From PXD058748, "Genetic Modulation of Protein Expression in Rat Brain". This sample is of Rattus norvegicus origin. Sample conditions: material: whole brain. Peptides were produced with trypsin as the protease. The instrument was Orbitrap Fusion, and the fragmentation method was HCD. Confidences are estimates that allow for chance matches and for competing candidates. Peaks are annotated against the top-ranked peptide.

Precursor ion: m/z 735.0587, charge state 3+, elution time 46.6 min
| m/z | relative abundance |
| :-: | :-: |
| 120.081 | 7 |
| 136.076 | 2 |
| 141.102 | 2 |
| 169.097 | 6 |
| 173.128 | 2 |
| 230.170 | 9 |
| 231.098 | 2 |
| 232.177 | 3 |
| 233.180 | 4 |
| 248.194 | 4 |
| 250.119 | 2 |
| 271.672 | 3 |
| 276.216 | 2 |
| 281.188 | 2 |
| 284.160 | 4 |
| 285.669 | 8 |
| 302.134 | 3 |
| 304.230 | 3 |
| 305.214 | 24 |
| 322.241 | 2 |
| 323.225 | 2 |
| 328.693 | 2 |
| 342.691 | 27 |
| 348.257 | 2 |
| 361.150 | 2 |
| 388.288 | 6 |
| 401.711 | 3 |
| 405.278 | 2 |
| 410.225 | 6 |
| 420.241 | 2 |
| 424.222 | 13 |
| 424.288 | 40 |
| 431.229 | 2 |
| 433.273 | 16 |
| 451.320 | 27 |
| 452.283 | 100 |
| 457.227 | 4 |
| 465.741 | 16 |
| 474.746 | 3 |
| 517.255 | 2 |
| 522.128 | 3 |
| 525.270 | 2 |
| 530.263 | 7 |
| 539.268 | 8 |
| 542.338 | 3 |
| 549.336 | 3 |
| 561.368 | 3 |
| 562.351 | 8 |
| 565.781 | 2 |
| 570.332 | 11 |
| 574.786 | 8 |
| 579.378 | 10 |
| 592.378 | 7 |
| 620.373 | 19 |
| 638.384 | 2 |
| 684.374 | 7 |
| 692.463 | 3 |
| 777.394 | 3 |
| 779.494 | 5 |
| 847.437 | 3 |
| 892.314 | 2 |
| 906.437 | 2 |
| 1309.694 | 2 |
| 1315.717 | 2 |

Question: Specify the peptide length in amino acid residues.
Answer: 13 residues.

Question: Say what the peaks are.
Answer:
ion	m/z
Imm-F	120.08
Imm-Y	136.08
b2++	285.67
int. TEA	302.13
tag ion	305.21
b3++	342.69
a1	405.28
b4++	424.22
b1	433.27
y1	451.32
b5-H2O++	465.74
b5++	474.75
b6-H2O++	530.26
b6++	539.27
a2	542.34
y2-H2O	561.37
y2-NH3	562.35
b7-H2O++	565.78
b2	570.33
b7++	574.79
y2	579.38
b3	684.37
y3	692.46
y4	779.49
b4	847.44

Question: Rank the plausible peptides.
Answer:
- [+304.2071]-QHNYTEAFESLQK[+304.2071]: 99%

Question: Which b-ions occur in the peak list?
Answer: b1, b2, b3, b4, b5, b6 and b7.